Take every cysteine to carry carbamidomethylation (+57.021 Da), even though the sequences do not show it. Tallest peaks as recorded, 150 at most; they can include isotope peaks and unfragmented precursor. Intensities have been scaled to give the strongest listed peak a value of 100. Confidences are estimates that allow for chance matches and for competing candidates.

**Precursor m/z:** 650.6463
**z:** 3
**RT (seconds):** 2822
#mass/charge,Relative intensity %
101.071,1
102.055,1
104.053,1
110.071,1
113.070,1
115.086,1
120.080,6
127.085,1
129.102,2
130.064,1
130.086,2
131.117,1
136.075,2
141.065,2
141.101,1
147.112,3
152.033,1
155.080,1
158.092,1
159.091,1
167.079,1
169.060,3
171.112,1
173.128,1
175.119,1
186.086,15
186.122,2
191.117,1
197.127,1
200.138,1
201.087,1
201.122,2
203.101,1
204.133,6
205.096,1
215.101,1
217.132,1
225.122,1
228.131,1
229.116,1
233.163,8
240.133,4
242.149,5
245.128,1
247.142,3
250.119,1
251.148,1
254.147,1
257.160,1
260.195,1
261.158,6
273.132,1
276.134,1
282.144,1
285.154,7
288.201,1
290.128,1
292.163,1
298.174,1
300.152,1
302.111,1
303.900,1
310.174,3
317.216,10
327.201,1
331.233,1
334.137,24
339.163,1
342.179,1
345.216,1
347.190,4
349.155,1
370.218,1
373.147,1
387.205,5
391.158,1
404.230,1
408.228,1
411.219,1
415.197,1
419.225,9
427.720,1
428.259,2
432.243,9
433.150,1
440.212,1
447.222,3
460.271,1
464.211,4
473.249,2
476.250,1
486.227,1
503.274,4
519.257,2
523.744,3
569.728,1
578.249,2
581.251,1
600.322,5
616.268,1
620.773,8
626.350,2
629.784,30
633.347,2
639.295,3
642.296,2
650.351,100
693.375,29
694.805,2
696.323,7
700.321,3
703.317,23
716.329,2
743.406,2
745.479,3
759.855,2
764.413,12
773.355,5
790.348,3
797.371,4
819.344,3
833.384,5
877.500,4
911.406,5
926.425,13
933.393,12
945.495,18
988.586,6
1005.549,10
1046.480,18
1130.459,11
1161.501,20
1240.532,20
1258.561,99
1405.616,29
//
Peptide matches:
* ANVFIFPDLNTGNNTYK with a sodium ion in place of a proton (+21.982 Da) (unlocalised) (very likely, 90%)
Precursor neutral mass: 1948.917 Da
Matched peaks: 120.080 (immonium F); 129.102 (y1-H2O); 130.086 (y1-NH3); 136.075 (immonium Y); 147.112 (y1); 158.092 (a2); 169.060 (b2-NH3); 186.086 (b2); 200.138 (LN-CO internal); 217.132 (FP-CO internal); 228.131 (LN internal); 233.163 (FI-CO internal); 245.128 (FP internal); 247.142 (VF internal); 257.160 (a3); 261.158 (FI internal); 285.154 (b3); 292.163 (y2-H2O); 310.174 (y2); 411.219 (y3); 415.197 (b4-NH3); 581.251 (y10^2); 620.773 (y11-H2O^2); 629.784 (y11^2); 639.295 (y5); 694.805 (y12-NH3^2); 696.323 (y6); 703.317 (y12^2); 759.855 (y13^2); 797.371 (y7); 833.384 (y14^2); 911.406 (y8); 926.425 (b8); 1161.501 (y10); 1240.532 (y11-H2O); 1258.561 (y11); 1405.616 (y12)

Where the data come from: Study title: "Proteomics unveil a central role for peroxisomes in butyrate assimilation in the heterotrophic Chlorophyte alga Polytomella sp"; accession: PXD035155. The biological material was derived from Polytomella sp. SAG 198.80. Recorded for this sample: strain: SAG 198.80; material: cells; medium: HAP medium with acetate (1 gC/L); time: exponential growth phase. Protein cleavage by trypsin. Data were collected on Q Exactive HF.